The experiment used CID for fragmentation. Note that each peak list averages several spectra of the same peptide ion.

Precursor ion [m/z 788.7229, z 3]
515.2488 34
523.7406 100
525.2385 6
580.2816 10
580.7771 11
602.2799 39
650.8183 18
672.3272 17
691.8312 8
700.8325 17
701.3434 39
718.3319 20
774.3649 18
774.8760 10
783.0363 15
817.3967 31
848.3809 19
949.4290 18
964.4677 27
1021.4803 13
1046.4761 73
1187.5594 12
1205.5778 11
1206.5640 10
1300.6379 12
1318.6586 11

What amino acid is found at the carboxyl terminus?
Arginine, i.e. R.

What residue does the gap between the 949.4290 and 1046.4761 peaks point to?
Gap of 97.0471 observed, consistent with residue mass 97.0528 for proline (P).

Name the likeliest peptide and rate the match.
VGIFDADVFGPSLPTM[+15.9949]VSPENR (confident)

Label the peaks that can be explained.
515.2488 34 y4
523.7406 100 y9^2
525.2385 6 ?
580.2816 10 y10^2
580.7771 11 y10^2 isotope
602.2799 39 y5
650.8183 18 ?
672.3272 17 y12^2
691.8312 8 y13-H2O^2
700.8325 17 y13^2
701.3434 39 y6
718.3319 20 b7
774.3649 18 y14^2
774.8760 10 y14^2 isotope
783.0363 15 prec-NH3^3
817.3967 31 b8
848.3809 19 y7
949.4290 18 y8
964.4677 27 b9
1021.4803 13 b10
1046.4761 73 y9
1187.5594 12 b12-H2O
1205.5778 11 b12
1206.5640 10 b12 isotope
1300.6379 12 b13-H2O
1318.6586 11 b13

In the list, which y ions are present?
y4, y5, y6, y7, y8, y9, y10, y12, y13 and y14.

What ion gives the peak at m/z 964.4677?
m/z 964.4677 is b9: the first 9 residues (VGIFDADVF), charge 1+.

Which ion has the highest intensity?
m/z 523.7406 represents y9^2, namely the last 9 residues (PTMVSPENR), charge 2+.